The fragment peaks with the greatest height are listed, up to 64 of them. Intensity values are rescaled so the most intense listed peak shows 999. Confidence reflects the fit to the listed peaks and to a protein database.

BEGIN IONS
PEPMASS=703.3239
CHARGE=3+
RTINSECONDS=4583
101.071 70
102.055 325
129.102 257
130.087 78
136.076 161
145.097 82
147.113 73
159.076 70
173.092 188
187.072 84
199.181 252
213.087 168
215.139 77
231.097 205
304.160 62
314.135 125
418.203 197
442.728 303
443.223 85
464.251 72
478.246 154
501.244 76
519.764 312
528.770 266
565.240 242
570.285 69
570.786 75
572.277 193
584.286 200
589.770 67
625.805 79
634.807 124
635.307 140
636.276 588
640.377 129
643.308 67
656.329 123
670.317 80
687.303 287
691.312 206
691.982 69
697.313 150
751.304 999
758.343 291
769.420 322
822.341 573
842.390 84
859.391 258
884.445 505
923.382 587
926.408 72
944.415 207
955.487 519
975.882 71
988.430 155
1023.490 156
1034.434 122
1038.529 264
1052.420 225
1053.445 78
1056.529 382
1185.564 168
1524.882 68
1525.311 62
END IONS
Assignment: LQRELEDATETADAM[+15.9949]NRE
P(correct): 0.99
Alternatives: nothing close
Mods: oxidation on M15
Calculated mass: 2106.9488 Da
Backbone bonds with an ion: 12 of 17
Neutral mass: 2106.950 Da
Order not shown by the fragments: L1-L5, R17-E18
Matched peaks: 304.160 = y2; 418.203 = y3; 565.240 = y4; 636.276 = y5; 751.304 = y6; 822.341 = y7; 923.382 = y8; 1052.420 = y9; 640.377 = b5; 769.420 = b6; 884.445 = b7; 442.728 = b7(2+); 955.487 = b8; 478.246 = b8(2+); 1056.529 = b9; 528.770 = b9(2+); 1185.564 = b10; 501.244 = y4-CH4SO; 572.277 = y5-CH4SO; 687.303 = y6-CH4SO; 758.343 = y7-CH4SO; 859.391 = y8-CH4SO; 988.430 = y9-CH4SO; 1038.529 = b9-H2O; 519.764 = b9-H2O(2+); 584.286 = b10-H2O(2+); 634.807 = b11-H2O(2+); 635.307 = b11-NH3(2+); 697.313 = parent-H2O(3+); 145.097 = internal AT-CO; 159.076 = internal DA-CO; 173.092 = internal AT; 187.072 = internal DA; 213.087 = internal TE-H2O; 231.097 = internal TE; 101.071 = imm(Q); 102.055 = imm(E)

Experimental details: The sample was prepared from Homo sapiens. Recorded for this sample: method: Q Exactive, LC-MS/MS. Fragmentation type: HCD.